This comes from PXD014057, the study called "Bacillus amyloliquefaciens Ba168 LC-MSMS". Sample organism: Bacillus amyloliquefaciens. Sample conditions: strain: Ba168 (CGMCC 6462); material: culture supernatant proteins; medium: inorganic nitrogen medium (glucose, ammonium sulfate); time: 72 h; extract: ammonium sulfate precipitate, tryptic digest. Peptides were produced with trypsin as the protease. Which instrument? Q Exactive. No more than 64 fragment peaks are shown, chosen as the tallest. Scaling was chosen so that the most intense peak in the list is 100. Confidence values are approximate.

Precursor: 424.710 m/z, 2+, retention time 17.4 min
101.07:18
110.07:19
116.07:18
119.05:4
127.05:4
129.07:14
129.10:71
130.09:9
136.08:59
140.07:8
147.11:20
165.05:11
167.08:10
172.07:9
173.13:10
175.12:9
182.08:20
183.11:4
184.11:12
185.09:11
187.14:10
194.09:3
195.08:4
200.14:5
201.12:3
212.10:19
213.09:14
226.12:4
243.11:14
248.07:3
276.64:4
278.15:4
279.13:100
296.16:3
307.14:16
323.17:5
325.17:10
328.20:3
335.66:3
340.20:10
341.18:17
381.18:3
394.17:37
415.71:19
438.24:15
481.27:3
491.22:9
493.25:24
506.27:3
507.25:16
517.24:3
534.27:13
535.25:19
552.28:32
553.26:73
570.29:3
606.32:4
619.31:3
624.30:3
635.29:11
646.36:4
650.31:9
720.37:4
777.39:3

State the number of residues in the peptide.
It contains 7 residues.

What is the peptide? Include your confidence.
- QTKPDPY: confident

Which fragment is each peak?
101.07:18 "a1"
110.07:19 "?"
116.07:18 "?"
119.05:4 "?"
127.05:4 "?"
129.07:14 "?"
129.10:71 "?"
130.09:9 "?"
136.08:59 "immonium Y"
140.07:8 "?"
147.11:20 "?"
165.05:11 "?"
167.08:10 "?"
172.07:9 "?"
173.13:10 "?"
175.12:9 "?"
182.08:20 "y1"
183.11:4 "?"
184.11:12 "?"
185.09:11 "?"
187.14:10 "?"
194.09:3 "?"
195.08:4 "?"
200.14:5 "?"
201.12:3 "?"
212.10:19 "b2-H2O"
213.09:14 "b2-NH3"
226.12:4 "?"
243.11:14 "?"
248.07:3 "?"
276.64:4 "b5-H2O++"
278.15:4 "?"
279.13:100 "y2"
296.16:3 "?"
307.14:16 "?"
323.17:5 "?"
325.17:10 "b6-H2O++"
328.20:3 "?"
335.66:3 "?"
340.20:10 "b3-H2O"
341.18:17 "b3-NH3"
381.18:3 "?"
394.17:37 "?"
415.71:19 "prec-H2O++"
438.24:15 "b4-NH3"
481.27:3 "?"
491.22:9 "y4"
493.25:24 "?"
506.27:3 "?"
507.25:16 "?"
517.24:3 "?"
534.27:13 "?"
535.25:19 "?"
552.28:32 "b5-H2O"
553.26:73 "b5-NH3"
570.29:3 "b5"
606.32:4 "?"
619.31:3 "y5"
624.30:3 "?"
635.29:11 "?"
646.36:4 "?"
650.31:9 "b6-NH3"
720.37:4 "y6"
777.39:3 "?"

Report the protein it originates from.
Bacillopeptidase (D2D3C3), residues 1104 to 1110 (shared; other genes: 1).

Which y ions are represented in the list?
y1, y2, y4, y5 and y6.

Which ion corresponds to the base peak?
It is y2 at m/z 279.13: the last 2 residues (PY), charge 1+.

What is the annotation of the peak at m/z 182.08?
The ion at m/z 182.08 is y1, corresponding to the last residue (Y), charge 1+.